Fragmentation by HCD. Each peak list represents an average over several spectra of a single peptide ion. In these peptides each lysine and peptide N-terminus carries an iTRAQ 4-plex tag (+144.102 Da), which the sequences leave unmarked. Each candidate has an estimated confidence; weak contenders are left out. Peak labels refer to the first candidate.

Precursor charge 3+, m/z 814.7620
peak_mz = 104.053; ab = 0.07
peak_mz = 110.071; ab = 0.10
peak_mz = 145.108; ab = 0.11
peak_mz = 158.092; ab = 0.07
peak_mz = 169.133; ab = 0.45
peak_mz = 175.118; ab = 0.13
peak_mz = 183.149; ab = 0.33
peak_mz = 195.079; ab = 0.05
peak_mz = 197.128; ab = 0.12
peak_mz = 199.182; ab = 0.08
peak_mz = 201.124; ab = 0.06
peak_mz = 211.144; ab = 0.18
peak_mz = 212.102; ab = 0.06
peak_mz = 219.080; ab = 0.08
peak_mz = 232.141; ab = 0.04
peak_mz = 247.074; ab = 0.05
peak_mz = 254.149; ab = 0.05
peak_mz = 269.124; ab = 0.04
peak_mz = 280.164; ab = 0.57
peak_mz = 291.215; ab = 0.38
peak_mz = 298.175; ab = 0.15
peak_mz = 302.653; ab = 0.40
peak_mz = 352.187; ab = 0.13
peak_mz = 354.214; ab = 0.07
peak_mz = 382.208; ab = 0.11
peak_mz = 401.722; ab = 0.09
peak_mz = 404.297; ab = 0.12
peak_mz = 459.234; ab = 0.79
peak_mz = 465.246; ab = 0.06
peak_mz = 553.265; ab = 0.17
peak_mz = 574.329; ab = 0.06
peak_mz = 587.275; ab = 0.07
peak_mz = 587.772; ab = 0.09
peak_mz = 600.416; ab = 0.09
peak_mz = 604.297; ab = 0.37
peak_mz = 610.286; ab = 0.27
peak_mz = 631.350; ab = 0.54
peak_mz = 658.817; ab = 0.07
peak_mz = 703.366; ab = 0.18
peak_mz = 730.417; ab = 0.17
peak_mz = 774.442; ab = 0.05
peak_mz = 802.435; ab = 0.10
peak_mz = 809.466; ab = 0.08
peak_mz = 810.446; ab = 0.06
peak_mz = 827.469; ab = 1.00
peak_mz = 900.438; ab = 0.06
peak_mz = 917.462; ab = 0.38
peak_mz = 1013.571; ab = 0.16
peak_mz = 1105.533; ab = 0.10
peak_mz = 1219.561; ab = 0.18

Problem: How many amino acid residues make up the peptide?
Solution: 23 residues long.

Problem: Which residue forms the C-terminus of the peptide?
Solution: Residue: arginine (R).

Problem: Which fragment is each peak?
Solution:
mz,ion
175.118,y(1)+
232.141,y(2)+
574.329,y(6)+
631.350,y(7)+
730.417,y(8)+
827.469,y(9)+
1013.571,y(11)+
604.297,b(4)+
302.653,b(4)++
703.366,b(5)+
352.187,b(5)++
802.435,b(6)+
401.722,b(6)++
917.462,b(7)+
459.234,b(7)++
553.265,b(9)++
1219.561,b(10)+
610.286,b(10)++
658.817,b(11)++
158.092,y(1)-NH3+
809.466,y(9)-H2O+
810.446,y(9)-NH3+
587.275,b(4)-NH3+
900.438,b(7)-NH3+
774.442,a(6)+
169.133,internal-VP-CO
183.149,internal-PL-CO
197.128,internal-VP
201.124,internal-LS
211.144,internal-PL
212.102,internal-NP
219.080,internal-MD-CO
247.074,internal-MD
254.149,internal-PVG
269.124,internal-GNP
280.164,internal-PLS-H2O
298.175,internal-PLS
382.208,internal-GNPL
104.053,immonium M
145.108,whole tag

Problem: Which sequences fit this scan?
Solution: RGMDVVDMGNPLSVPVGGATLGR (near certain, 99%)

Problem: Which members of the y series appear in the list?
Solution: y1, y2, y6, y7, y8, y9 and y11.

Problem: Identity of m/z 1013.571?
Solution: m/z 1013.571 = y(11)+; the last 11 residues (SVPVGGATLGR), charge 1+.